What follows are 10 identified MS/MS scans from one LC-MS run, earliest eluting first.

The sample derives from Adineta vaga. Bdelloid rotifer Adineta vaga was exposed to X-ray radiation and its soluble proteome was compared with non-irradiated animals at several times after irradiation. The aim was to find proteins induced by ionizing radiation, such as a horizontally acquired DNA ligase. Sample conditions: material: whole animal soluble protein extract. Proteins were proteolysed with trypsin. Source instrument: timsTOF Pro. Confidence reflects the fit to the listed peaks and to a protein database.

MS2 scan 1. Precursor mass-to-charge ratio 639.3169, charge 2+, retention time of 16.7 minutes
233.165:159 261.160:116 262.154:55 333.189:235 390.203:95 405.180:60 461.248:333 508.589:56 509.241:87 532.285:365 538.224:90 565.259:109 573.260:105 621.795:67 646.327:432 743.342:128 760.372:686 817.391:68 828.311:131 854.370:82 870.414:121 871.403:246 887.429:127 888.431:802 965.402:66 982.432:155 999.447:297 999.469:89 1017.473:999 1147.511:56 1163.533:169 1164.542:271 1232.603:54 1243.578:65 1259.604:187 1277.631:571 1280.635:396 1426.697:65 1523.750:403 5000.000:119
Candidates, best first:
1) LFEQNNAQASR (99%)
Identified fragments:
a2+	233.165
b2+	261.160
y2+	262.154
y3+	333.189
b3+	390.203
int. FEQ	405.180
y4+	461.248
y9++	509.241
y5+	532.285
y6+	646.327
y7-NH3+	743.342
y7+	760.372
b7+	817.391
y8-H2O+	870.414
y8-NH3+	871.403
y8+	888.431
b9-NH3+	999.447
y9-H2O+	999.469
y9+	1017.473
y10-NH3+	1147.511
y10+	1164.542
precursor+	1277.631

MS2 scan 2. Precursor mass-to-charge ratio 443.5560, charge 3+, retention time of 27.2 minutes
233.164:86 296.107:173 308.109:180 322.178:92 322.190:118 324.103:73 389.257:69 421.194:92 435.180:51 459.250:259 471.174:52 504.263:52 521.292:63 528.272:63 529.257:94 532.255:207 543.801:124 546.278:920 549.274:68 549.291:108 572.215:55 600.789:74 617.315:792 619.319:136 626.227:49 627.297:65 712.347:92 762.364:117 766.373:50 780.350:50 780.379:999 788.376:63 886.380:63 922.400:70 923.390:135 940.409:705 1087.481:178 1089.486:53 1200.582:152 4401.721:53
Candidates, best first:
1) KLFC[Carbamidomethyl]YASHFR (99%)
Identified fragments:
int. C[Carbamidomethyl]Y-CO	296.107
int. FC[Carbamidomethyl]	308.109
y2+	322.190
int. C[Carbamidomethyl]Y	324.103
b3+	389.257
int. LFC[Carbamidomethyl]	421.194
y3+	459.250
int. FC[Carbamidomethyl]Y	471.174
a4+	521.292
y4-H2O+	528.272
y4-NH3+	529.257
b4-NH3+	532.255
y4+	546.278
b4+	549.291
y9++	600.789
y5+	617.315
b5+	712.347
y6-H2O+	762.364
b6-NH3+	766.373
y6+	780.379
y7-H2O+	922.400
y7-NH3+	923.390
y7+	940.409
y8+	1087.481
y9+	1200.582

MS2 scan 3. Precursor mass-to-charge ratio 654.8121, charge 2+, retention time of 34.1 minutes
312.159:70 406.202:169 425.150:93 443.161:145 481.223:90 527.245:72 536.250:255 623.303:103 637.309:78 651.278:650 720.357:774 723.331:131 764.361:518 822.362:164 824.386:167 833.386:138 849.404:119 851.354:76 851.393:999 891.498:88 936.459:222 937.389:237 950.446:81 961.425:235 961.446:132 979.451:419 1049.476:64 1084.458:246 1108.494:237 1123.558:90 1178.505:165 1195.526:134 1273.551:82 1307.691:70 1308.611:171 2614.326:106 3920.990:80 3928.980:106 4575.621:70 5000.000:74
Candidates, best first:
1) LSEQSIDETMR (99%)
Identified fragments:
b3-H2O+	312.159
y8-H2O++	481.223
b5-H2O+	527.245
y4+	536.250
y5+	651.278
y6+	764.361
y7-H2O+	833.386
y7+	851.393
y8-H2O+	961.446
y8+	979.451
y9+	1108.494
y10-NH3+	1178.505
y10+	1195.526
precursor+	1308.611

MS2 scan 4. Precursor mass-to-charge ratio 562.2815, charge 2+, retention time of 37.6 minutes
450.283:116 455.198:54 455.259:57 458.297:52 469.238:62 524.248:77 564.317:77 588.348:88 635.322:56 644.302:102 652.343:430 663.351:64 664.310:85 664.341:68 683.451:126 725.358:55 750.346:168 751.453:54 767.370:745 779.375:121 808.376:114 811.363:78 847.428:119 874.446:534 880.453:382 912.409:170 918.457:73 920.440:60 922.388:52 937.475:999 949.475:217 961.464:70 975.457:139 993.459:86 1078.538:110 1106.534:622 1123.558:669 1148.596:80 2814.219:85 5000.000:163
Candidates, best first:
1) WGLDSDRFK (99%)
Identified fragments:
y3+	450.283
y8++	469.238
y5-NH3+	635.322
y5+	652.343
y6-NH3+	750.346
y6+	767.370
y7+	880.453
y8-NH3+	920.440
y8+	937.475
precursor+	1123.558

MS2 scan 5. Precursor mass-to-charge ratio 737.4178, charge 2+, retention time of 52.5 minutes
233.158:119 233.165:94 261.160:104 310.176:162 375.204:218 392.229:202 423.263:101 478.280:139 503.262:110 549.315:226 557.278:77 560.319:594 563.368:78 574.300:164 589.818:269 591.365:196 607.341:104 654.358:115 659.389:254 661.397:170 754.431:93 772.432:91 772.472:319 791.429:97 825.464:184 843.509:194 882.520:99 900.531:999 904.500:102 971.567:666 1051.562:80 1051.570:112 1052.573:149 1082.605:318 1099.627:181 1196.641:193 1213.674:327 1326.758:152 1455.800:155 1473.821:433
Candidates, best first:
1) FLNQAGALVHIYK (99%)
Identified fragments:
a2+	233.165
b2+	261.160
y2+	310.176
b3+	375.204
y3+	423.263
b4+	503.262
b5-NH3+	557.278
y4+	560.319
b5+	574.300
y11++	607.341
y5+	659.389
y6+	772.472
y7+	843.509
y8+	900.531
y9+	971.567
b10+	1051.570
y10-NH3+	1082.605
y10+	1099.627
y11-NH3+	1196.641
y11+	1213.674
y12+	1326.758
precursor+	1473.821

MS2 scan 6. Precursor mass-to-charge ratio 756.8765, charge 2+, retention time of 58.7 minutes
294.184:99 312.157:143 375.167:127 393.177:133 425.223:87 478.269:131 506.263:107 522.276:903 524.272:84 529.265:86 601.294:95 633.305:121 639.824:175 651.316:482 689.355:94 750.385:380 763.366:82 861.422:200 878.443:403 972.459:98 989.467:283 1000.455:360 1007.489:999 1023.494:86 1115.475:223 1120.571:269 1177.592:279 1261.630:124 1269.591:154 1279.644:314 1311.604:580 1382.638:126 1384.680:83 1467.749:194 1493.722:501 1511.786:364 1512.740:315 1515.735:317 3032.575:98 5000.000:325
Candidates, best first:
1) YATGIEQVEPMFK (99%)
Identified fragments:
y2+	294.184
b4-H2O+	375.167
b4+	393.177
y3+	425.223
a5+	478.269
b5+	506.263
y4+	522.276
y5-H2O+	633.305
y11++	639.824
y5+	651.316
y6+	750.385
b7+	763.366
y7-NH3+	861.422
y7+	878.443
y8-H2O+	989.467
y8+	1007.489
y9+	1120.571
y10+	1177.592
y11-NH3+	1261.630
precursor+	1512.740

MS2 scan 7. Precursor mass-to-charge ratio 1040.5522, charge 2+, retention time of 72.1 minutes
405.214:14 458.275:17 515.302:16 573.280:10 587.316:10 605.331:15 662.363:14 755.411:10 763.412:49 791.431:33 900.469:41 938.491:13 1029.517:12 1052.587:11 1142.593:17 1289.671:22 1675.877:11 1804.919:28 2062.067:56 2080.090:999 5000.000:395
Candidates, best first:
1) FKESLSVFLEHTFGPSVR (99%)
Identified fragments:
b3+	405.214
y4+	458.275
y5+	515.302
b5-H2O+	587.316
b5+	605.331
y6+	662.363
y7+	763.412
b7+	791.431
y8+	900.469
b8+	938.491
y9+	1029.517
y10+	1142.593
y11+	1289.671
y15+	1675.877
y16+	1804.919
precursor+	2080.090

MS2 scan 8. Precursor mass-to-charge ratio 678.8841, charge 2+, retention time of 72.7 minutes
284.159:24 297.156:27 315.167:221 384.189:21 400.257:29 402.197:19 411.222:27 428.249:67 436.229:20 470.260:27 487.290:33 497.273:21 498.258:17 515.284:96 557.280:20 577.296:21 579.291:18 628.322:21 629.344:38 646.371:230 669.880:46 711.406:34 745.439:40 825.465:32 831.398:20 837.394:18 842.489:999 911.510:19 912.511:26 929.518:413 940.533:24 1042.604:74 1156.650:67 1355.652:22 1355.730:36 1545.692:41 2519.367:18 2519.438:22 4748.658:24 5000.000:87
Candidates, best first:
1) SINLSPVPLFNR (99%)
Identified fragments:
int. SPV	284.159
b3-H2O+	297.156
b3+	315.167
a4+	400.257
b4-NH3+	411.222
b4+	428.249
y3+	436.229
a5+	487.290
b5-H2O+	497.273
b5-NH3+	498.258
b5+	515.284
y5-NH3+	629.344
y5+	646.371
precursor-H2O++	669.880
b7+	711.406
y6+	745.439
y7-NH3+	825.465
y7+	842.489
y8-H2O+	911.510
y8-NH3+	912.511
y8+	929.518
y9+	1042.604
y10+	1156.650

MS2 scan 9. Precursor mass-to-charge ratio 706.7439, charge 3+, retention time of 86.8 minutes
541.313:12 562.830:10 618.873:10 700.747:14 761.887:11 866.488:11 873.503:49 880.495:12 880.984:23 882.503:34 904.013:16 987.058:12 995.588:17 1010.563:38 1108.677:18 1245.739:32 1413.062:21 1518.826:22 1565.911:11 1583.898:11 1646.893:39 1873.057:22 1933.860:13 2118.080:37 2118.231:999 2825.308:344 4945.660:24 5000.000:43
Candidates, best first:
1) LRPSSIIDIIHSGEQLLVK (90%)
Identified fragments:
b5+	541.313
y11++	618.873
precursor-H2O+++	700.747
y8+	873.503
b16++	880.495
b8+	882.503
b9+	995.588
y9+	1010.563
b10+	1108.677
b11+	1245.739
b14+	1518.826
b15+	1646.893
b17+	1873.057
precursor+	2118.231

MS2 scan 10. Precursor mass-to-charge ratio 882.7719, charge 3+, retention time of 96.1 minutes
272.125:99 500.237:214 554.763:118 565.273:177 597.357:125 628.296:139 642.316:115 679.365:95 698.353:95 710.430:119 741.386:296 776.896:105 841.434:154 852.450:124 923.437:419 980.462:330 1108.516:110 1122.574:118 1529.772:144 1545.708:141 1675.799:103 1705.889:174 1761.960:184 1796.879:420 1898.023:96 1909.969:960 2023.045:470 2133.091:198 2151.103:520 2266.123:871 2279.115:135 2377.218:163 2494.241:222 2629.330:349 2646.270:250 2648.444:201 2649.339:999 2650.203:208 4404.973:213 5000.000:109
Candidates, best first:
1) LVGDVLLC[Carbamidomethyl]TGFLSYQGPFNQDFR (90%)
Identified fragments:
y9++	554.763
y4+	565.273
b6+	597.357
y7+	923.437
y8+	980.462
y9+	1108.516
y14+	1675.799